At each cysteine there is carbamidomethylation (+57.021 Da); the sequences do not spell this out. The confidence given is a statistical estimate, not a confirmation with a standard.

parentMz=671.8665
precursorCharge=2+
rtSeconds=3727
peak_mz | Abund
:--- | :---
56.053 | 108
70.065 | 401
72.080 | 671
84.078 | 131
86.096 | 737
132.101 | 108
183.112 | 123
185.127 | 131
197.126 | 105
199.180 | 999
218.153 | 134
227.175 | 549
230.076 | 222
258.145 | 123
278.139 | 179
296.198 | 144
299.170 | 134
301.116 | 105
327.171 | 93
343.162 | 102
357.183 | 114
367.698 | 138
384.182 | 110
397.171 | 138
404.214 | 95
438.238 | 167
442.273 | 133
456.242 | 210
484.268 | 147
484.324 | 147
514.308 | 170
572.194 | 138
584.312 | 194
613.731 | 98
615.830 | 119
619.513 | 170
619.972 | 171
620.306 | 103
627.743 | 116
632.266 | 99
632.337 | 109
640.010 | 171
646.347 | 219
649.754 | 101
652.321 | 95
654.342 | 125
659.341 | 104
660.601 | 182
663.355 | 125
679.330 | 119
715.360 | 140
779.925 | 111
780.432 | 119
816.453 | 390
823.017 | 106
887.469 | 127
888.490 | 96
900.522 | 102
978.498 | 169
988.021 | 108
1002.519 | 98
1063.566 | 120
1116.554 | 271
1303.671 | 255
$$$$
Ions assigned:
218.153 y2
404.214 y4
646.347 y6
816.453 y8
887.469 y9
1002.519 y10
1116.554 y11
227.175 b2
456.242 b4
584.312 b6
438.238 b4-H2O
199.180 a2
663.355 precursor-NH3++
301.116 internal-NDA
343.162 internal-LND
86.096 Imm-L/I
Peptide matches: {"LLNDAGLELADAK": "99%"}
Modified residues: none; Elemental formula: C58H99N15O21; Error: +3.3 ppm; Explained intensity: 39%; Bond coverage: 8 of 12; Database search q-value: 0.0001; Taxon: Haloferax mediterranei; Stretches of unproven order: E8-L9, A10-D11, A12-K13

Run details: Organism of origin: Haloferax mediterranei ATCC 33500. Conditions of this sample: strain: R-4 (ATCC 33500); material: membrane fraction (detergent micelles); genotype: wild type; treatment: anaerobic with 50 mM nitrate (denitrifying); time: 6 days anaerobic incubation; medium: 20% salt water with 0.5% yeast extract; extract: Triton X-100 solubilised membrane proteins; method: reversed-phase peptide LC, positive ESI QTOF, Auto MS/MS. Digestion protease: trypsin. Note that fragmentation was by CID.